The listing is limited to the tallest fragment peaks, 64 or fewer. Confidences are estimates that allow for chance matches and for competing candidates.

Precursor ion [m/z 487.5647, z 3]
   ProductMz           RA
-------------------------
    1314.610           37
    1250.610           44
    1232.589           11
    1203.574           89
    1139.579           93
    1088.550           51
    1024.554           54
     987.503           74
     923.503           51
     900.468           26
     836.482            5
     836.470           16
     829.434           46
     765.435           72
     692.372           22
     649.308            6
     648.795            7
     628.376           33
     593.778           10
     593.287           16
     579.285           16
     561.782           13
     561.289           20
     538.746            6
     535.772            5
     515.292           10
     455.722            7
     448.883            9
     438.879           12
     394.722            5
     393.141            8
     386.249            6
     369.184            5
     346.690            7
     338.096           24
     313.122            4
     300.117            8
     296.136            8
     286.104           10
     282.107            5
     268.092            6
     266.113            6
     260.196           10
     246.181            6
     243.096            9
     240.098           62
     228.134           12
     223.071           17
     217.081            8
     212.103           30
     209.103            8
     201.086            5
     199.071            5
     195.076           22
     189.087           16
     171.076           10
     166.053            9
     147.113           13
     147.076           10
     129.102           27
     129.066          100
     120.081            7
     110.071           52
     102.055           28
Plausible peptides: {"EQDTSAHLERM(+15.99)K": "99%"}
Elemental formula: C58H97N19O23S
Precursor error: -0.2 ppm
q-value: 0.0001
Neutral mass: 1459.672 Da
Order taken from the database: E1-Q2, E9-M11
Fragment assignments: y1 = 147.11, y4 = 579.29, y5 = 692.37, y5^2 = 346.69, y6 = 829.43, y7 = 900.47, y8 = 987.50, y9 = 1088.55, y10 = 1203.57, y1-H2O = 129.10, y3-CH4SO = 386.25, y4-CH4SO = 515.29, y5-CH4SO = 628.38, y6-CH4SO = 765.44, y7-CH4SO = 836.47, y8-CH4SO = 923.50, y9-CH4SO = 1024.55, y9-H2O^2 = 535.77, y10-CH4SO = 1139.58, y10-H2O^2 = 593.29, y10-NH3^2 = 593.78, y11-NH3 = 1314.61, b2-H2O = 240.10, a1 = 102.06, internal TS-H2O = 171.08, internal TS = 189.09, internal DT-H2O = 199.07, internal AH = 209.10, internal DT = 217.08, internal SAH = 296.14, imm(H) = 110.07

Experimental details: Sample species: Danio rerio. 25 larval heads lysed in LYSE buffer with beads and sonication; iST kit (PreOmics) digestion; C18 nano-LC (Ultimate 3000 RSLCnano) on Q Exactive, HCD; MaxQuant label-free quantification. The sample: material: larval heads. The protease used was trypsin. Acquisition was done on Q Exactive. Note that fragments of known charge are reported as if singly charged.